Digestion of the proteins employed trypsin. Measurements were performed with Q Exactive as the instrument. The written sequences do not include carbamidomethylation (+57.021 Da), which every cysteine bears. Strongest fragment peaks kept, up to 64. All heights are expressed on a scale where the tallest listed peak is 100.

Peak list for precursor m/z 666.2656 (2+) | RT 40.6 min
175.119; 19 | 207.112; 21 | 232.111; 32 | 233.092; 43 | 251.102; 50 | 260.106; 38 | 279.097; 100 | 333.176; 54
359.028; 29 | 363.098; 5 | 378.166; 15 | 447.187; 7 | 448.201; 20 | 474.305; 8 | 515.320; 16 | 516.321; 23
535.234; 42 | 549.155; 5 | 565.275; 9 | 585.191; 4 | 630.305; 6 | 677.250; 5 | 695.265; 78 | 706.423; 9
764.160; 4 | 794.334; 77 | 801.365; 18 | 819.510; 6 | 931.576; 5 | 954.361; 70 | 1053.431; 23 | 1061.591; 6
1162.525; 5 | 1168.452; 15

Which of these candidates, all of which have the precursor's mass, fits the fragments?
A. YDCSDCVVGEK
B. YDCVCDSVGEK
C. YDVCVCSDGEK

C
Count of matched b and y ions: 4 for A, 5 for B and 10 for C.

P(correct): 99%
Assignments: 333.176 = y3 +GEK | 448.201 = y4 +D | 535.234 = y5 +S | 695.265 = y6 +C | 794.334 = y7 +V | 954.361 = y8 +C | 1053.431 = y9 +V | 1168.452 = y10 +D | 279.097 = b2 +YD | 378.166 = b3 +V | 677.250 = y6-H2O | 251.102 = a2 | 232.111 = internal VC-CO | 260.106 = internal VC | 363.098 = internal CSD